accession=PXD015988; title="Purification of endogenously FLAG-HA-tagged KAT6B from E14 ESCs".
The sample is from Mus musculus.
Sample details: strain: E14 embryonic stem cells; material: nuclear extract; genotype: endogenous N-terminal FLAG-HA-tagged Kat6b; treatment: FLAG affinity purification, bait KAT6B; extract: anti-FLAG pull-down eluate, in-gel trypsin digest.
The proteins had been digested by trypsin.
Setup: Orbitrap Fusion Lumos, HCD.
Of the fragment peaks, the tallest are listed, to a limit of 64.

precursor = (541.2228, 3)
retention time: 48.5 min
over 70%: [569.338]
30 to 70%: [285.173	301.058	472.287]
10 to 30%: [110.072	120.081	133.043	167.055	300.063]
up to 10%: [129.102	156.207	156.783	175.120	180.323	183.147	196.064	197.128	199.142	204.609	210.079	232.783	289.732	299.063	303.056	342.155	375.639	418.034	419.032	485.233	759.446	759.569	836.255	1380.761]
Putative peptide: GFHM(+15.99)EC(+57.02)C(+57.02)DPPLSR
Estimated probability: 90%
Modified residues: oxidation on M4, carbamidomethylation on C6 and carbamidomethylation on C7
Elemental formula: C66H100N20O22S3
Error: -1.1 ppm
Bonds covered: 4 of 12
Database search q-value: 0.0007
Organism: Mus musculus
Measured neutral mass: 1620.647 Da
Order not fixed by the main ion series: G1-H3, M4-D8, P10-S12
Fragment annotation: 175.120: y1 +R, 472.287: y4 +PLS, 569.338: y5 +P, 285.173: y5(2+), 342.155: b3 +GFH, 110.072: immonium H, 120.081: immonium F, 133.043: immonium C(cam)